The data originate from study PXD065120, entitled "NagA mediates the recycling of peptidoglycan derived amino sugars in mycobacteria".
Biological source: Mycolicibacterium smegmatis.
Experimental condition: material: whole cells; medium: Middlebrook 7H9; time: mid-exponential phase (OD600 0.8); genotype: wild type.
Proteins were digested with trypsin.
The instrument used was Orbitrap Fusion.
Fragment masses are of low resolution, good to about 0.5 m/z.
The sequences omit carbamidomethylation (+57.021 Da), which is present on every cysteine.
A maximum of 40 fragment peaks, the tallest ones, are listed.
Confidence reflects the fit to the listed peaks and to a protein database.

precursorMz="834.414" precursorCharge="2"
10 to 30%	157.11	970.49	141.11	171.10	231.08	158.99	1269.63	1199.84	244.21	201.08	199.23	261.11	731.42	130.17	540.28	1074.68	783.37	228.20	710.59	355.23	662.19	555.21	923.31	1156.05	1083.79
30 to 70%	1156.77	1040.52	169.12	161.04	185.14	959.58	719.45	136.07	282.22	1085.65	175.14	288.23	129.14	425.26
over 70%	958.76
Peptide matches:
  TEPALADMWLDHLR (very high, 99%)
Modified residues: none | Monoisotopic mass: 1666.8137 Da | Backbone bonds with an ion: 8 of 13 | Precursor neutral mass: 1666.813 Da
Peaks accounted for:
mz,ion
175.14,y1
288.23,y2
425.26,y3
540.28,y4
970.49,y7
1085.65,y8
1269.63,y10
719.45,y12(2+)
231.08,b2
157.11,y1-H2O
710.59,y12-H2O(2+)
158.99,imm W